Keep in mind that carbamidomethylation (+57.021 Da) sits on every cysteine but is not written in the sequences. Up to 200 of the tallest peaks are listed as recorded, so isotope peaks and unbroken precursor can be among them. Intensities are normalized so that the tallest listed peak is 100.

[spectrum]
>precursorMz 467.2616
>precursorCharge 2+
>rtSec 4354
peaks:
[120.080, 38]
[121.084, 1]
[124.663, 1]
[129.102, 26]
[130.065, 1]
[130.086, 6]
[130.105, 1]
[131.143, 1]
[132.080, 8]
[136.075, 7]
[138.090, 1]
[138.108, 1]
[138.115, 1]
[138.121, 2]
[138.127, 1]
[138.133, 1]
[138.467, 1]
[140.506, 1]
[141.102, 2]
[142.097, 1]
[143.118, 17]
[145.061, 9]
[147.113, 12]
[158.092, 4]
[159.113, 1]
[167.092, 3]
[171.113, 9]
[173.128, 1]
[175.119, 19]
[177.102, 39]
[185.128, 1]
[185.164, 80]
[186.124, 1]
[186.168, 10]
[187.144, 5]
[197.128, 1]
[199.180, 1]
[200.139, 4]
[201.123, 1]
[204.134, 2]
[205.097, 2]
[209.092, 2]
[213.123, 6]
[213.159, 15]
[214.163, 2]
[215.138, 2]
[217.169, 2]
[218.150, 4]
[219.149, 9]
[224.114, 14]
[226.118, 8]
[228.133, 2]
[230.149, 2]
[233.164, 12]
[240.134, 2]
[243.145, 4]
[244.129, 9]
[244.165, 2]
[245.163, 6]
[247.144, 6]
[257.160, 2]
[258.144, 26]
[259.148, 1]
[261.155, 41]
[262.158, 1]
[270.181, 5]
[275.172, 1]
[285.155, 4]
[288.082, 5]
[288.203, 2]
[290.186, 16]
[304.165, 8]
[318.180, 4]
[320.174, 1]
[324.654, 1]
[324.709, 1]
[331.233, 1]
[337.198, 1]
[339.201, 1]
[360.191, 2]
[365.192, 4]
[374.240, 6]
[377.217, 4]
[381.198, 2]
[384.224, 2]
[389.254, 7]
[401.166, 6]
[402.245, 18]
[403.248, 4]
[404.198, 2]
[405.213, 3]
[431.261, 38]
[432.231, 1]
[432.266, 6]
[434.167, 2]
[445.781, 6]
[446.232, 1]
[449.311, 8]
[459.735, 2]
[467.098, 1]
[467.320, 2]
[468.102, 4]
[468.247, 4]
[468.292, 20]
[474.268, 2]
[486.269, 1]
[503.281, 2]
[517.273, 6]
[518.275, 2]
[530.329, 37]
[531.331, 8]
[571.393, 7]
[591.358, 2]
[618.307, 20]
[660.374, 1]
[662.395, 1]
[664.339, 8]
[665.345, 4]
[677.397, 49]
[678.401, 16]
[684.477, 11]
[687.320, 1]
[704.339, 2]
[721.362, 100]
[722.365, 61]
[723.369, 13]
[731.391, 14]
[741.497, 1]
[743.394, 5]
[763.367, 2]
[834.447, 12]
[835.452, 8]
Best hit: VIGFDNLR, 0.99
Molecular formula: C42H68N12O12
Calculated mass: 932.5080 Da
Precursor mass error: +0.7 ppm
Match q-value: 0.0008
Measured neutral mass: 932.509 Da
Peak identities: {"175.12": "y1 +R", "288.20": "y2 +L", "402.25": "y3 +N", "517.27": "y4 +D", "664.34": "y5 +F", "721.36": "y6 +G", "834.45": "y7 +I", "213.16": "b2 +VI", "270.18": "b3 +G", "158.09": "y1-NH3", "704.34": "y6-NH3", "185.16": "a2", "318.18": "IGF internal", "434.17": "GFDN internal", "120.08": "immonium F", "121.08": "immonium F 13C", "186.17": "a2 13C", "214.16": "b2 13C", "403.25": "y3 13C", "518.28": "y4 13C", "665.35": "y5 13C", "722.37": "y6 13C", "723.37": "y6 13C2", "835.45": "y7 13C"}

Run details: Sample from Triticum aestivum. Wheat mutant RYNO3936 and its wild-type parent Tugela DN were subjected to water deficit stress and re-watering. Leaf proteomes were compared over time (day 0, 7, 14, 21) by iTRAQ LC-MS. Proteins were cut into peptides with trypsin. The spectra were recorded on Orbitrap Fusion.